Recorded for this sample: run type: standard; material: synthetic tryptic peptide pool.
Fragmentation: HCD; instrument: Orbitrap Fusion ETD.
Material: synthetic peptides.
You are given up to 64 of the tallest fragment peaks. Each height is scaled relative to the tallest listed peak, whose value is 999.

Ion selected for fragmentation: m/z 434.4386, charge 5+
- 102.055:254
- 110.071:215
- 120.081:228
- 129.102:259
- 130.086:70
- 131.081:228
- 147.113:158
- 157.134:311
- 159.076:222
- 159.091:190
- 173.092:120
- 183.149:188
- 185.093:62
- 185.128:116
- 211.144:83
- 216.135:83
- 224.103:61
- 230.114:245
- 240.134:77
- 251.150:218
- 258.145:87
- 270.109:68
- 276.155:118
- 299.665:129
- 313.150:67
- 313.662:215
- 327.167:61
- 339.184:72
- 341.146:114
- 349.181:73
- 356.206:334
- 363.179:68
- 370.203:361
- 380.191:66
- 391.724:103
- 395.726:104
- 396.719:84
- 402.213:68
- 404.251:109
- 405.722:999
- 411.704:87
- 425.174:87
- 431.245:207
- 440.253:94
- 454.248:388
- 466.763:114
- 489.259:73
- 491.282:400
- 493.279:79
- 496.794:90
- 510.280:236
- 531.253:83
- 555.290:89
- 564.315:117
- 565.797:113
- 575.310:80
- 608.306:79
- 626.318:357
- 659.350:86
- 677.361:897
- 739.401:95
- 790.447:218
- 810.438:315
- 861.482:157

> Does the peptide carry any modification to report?
None to report.

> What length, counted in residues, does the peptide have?
19 residues.

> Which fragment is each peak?
102.055 → immonium E
110.071 → immonium H
129.102 → y1-H2O
130.086 → y1-NH3
131.081 → int SA-CO
147.113 → y1
157.134 → int IA-CO
159.076 → int SA
159.091 → immonium W
183.149 → int PL-CO
185.128 → int IA
211.144 → int PL
216.135 → int SK
230.114 → int SAA
251.150 → b2
258.145 → y2-H2O
276.155 → y2
313.662 → b5²⁺
339.184 → y5²⁺
370.203 → b6²⁺
395.726 → y6²⁺
396.719 → b7-H2O²⁺
402.213 → int WSK
404.251 → y3
405.722 → b7²⁺
431.245 → y7²⁺
454.248 → b8²⁺
466.763 → y8²⁺
489.259 → b4
491.282 → y4
510.280 → y9²⁺
531.253 → int WSKE
565.797 → y10-H2O²⁺
575.310 → b10²⁺
608.306 → b5-H2O
626.318 → b5
659.350 → y5-H2O
677.361 → y5
739.401 → b6
790.447 → y6
810.438 → b7
861.482 → y7

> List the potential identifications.
LHHTHIAPLESAAIWSKEK
Conf.: confident, 99%

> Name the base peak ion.
The peak at m/z 405.722 is assigned to b7²⁺, which represents the first 7 residues (LHHTHIA), charge 2+.

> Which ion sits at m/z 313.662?
Ion b5²⁺ is the peak at m/z 313.662: the first 5 residues (LHHTH), charge 2+.